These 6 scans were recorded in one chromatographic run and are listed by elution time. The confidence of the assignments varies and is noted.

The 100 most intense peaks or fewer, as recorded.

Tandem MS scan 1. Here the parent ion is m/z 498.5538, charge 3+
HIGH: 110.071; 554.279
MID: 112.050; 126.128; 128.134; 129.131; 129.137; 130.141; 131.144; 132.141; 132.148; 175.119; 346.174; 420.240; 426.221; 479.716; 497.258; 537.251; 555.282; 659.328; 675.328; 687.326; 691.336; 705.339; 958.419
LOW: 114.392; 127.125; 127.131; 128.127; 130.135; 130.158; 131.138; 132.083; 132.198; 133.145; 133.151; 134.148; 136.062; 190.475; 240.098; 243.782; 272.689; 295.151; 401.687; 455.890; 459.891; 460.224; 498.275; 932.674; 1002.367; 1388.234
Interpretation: [TMTpro]-DS[Phospho]SEHGAGGHR
Match confidence: low
Other possibilities: [TMTpro]-DSS[Phospho]EHGAGGHR [low]
These differ only in where the modification sits.
Annotation (first sequence):
110.071 imm. H
126.128 reporter ion
127.125 reporter ion
127.131 reporter ion
128.127 reporter ion
128.134 reporter ion
129.131 reporter ion
129.137 reporter ion
130.135 reporter ion
130.141 reporter ion
131.138 reporter ion
131.144 reporter ion
132.141 reporter ion
132.148 reporter ion
133.145 reporter ion
133.151 reporter ion
134.148 reporter ion
175.119 y1
295.151 y2-NH3
346.174 y7++
401.687 y8-H2O++
420.240 b1
426.221 y4
537.251 y6-NH3
554.279 y6
555.282 y6 isotope
691.336 y7
705.339 b4-H3PO4

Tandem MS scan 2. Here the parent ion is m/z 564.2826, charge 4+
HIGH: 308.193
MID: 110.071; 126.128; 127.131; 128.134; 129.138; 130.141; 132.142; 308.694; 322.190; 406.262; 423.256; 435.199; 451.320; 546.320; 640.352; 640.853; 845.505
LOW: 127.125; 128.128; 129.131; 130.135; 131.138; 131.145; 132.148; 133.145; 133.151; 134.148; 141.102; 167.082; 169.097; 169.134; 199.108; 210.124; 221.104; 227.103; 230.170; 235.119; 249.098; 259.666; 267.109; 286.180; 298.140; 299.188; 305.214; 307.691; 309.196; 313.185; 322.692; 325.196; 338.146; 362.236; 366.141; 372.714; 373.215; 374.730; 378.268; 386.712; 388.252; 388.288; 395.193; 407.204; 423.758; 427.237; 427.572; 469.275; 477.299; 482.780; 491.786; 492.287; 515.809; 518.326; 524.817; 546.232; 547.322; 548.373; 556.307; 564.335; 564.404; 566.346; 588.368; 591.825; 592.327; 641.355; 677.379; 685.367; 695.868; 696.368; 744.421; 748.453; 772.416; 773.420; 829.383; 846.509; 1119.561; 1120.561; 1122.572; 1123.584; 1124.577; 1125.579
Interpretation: no peptide assigned

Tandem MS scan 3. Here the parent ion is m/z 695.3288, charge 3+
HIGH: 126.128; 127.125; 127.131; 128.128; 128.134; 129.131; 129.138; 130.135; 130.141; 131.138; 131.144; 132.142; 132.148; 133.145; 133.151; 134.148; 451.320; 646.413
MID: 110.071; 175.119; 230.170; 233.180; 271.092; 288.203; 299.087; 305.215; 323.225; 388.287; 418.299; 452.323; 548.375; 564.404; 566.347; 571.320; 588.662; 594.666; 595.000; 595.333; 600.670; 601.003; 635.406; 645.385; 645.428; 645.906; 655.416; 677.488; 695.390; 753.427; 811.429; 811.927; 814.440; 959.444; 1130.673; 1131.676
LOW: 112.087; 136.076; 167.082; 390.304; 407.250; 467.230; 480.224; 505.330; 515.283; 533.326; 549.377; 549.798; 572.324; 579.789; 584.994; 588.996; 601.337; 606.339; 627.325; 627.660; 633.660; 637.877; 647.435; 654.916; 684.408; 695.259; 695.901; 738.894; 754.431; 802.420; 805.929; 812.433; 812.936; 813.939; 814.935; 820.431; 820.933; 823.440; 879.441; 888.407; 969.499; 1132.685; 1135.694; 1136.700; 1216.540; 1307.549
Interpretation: no confident match

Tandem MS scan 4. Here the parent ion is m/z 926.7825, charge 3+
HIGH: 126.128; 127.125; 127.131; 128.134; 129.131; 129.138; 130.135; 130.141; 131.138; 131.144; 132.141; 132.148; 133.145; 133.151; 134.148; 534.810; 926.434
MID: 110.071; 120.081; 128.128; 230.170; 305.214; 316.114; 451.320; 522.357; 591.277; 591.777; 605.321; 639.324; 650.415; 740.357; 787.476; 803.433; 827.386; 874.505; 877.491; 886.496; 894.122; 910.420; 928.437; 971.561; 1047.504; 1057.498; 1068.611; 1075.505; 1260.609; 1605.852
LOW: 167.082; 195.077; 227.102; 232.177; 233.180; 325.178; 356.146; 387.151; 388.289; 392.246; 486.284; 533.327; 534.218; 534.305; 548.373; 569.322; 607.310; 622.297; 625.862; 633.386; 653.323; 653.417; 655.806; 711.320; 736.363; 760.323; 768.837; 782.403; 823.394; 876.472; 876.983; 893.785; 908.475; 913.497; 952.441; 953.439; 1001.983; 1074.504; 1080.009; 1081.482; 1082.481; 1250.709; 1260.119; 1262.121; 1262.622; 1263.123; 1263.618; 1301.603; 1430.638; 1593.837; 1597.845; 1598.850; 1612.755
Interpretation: no confident match

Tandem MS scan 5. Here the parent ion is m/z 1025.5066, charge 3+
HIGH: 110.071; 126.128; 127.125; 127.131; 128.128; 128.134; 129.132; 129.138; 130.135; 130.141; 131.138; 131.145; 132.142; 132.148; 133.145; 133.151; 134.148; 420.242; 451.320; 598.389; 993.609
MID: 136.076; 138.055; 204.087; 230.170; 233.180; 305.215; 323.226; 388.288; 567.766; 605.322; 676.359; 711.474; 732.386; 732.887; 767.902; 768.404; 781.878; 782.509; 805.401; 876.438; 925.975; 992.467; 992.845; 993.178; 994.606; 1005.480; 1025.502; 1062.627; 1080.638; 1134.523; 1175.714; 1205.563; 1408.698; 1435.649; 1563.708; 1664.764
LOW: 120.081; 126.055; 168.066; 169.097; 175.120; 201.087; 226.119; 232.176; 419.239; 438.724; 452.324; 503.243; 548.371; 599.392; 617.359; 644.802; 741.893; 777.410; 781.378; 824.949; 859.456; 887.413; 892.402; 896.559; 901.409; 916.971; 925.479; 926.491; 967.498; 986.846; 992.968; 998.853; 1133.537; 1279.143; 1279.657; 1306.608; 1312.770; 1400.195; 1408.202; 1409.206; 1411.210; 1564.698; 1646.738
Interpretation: [TMTpro]-NGQAEAEEATEQT[Phospho]HISPNAIFK[TMTpro] with an M+1 precursor
Match confidence: high
Annotation:
110.071 imm. H
120.081 imm. F
126.128 reporter ion
127.125 reporter ion
127.131 reporter ion
128.128 reporter ion
128.134 reporter ion
129.132 reporter ion
129.138 reporter ion
130.135 reporter ion
130.141 reporter ion
131.138 reporter ion
131.145 reporter ion
132.142 reporter ion
132.148 reporter ion
133.145 reporter ion
133.151 reporter ion
134.148 reporter ion
305.215 whole tag
451.320 y1
452.324 y1 isotope
598.389 y2
599.392 y2 isotope
711.474 y3
782.509 y4
876.438 y12-NH3++
896.559 y5
993.609 y6
994.606 y6 isotope
1062.627 y7-H2O
1080.638 y7
1133.537 b8
1175.714 y8-H2O
1279.143 y21-H3PO4++
1312.770 y9-H2O

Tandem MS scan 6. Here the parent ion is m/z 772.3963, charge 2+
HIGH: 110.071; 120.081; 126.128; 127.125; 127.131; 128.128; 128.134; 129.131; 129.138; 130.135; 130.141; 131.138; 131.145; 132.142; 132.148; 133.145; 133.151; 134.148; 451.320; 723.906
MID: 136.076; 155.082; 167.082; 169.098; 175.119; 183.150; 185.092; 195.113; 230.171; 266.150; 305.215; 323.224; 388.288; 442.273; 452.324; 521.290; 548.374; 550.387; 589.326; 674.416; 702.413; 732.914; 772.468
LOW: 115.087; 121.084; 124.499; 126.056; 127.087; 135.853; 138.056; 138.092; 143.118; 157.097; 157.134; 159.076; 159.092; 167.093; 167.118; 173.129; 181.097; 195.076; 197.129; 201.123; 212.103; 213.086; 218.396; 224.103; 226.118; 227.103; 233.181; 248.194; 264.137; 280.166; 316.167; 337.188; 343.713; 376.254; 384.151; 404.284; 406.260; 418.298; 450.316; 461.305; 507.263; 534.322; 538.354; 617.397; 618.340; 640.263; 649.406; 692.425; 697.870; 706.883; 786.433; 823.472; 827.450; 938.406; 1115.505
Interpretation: no confident match

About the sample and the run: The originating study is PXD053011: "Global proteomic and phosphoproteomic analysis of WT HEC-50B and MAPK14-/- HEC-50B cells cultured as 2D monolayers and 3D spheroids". The sample was taken from Homo sapiens. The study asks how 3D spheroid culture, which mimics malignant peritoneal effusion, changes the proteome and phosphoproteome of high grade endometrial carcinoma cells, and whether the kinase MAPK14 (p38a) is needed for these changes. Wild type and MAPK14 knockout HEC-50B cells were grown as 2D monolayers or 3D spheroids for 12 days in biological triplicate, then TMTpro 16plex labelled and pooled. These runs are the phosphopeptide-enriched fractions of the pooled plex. Conditions of this sample: strain: HEC-50B; material: cells; time: 12 days culture; extract: phosphopeptides (Fe-NTA enrichment); mixed conditions: wild type and MAPK14 knockout, 2D monolayer and 3D spheroid; fraction: 2. Digested with trypsin. The spectra come from Orbitrap Exploris 480, and fragmentation was by HCD.